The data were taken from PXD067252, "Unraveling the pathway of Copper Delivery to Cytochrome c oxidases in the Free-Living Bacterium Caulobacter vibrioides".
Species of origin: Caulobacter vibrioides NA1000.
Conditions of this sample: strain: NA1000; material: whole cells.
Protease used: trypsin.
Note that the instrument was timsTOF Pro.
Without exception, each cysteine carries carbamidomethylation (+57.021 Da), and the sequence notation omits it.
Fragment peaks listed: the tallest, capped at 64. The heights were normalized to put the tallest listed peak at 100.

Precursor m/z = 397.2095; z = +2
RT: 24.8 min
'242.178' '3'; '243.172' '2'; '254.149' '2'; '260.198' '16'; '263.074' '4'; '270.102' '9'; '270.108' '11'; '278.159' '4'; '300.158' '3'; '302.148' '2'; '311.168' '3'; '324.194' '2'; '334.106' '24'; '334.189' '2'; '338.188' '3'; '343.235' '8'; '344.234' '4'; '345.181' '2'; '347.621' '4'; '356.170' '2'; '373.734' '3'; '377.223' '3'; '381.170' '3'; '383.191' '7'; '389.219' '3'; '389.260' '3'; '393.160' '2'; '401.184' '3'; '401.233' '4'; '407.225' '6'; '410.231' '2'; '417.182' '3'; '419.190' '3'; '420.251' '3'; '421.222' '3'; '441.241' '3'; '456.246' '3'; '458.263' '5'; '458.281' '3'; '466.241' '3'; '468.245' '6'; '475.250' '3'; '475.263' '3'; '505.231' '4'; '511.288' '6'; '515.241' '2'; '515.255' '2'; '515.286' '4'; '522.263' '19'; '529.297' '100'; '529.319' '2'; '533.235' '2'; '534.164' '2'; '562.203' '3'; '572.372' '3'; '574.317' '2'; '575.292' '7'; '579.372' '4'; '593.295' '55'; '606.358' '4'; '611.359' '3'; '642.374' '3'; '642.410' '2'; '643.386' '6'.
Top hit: SLADM(ox)LK [high, 98%]
PTMs: oxidation on M5; Calculated mass: 792.4051 Da; Mass error: -0.9 ppm; Explained intensity: 60%; Bond coverage: 4 of 6; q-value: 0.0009; Protein match: DNA-directed RNA polymerase subunit beta' (rpoC, Q9AAU1); Protein positions: 328-334; Species: Caulobacter vibrioides
What each peak is: y2-NH3 at 243.17 | b3-H2O at 254.15 | y2 at 260.20 | internal-LAD at 300.16 | internal-ADM(ox) at 334.11 | y3-CH4SO at 343.24 | y6-NH3^2 at 345.18 | y3-H2O at 389.22 | y3 at 407.23 | y4-CH4SO at 458.26 | y4-NH3 at 505.23 | y4 at 522.26 | y5-CH4SO at 529.30 | y5-H2O at 575.29 | y5 at 593.30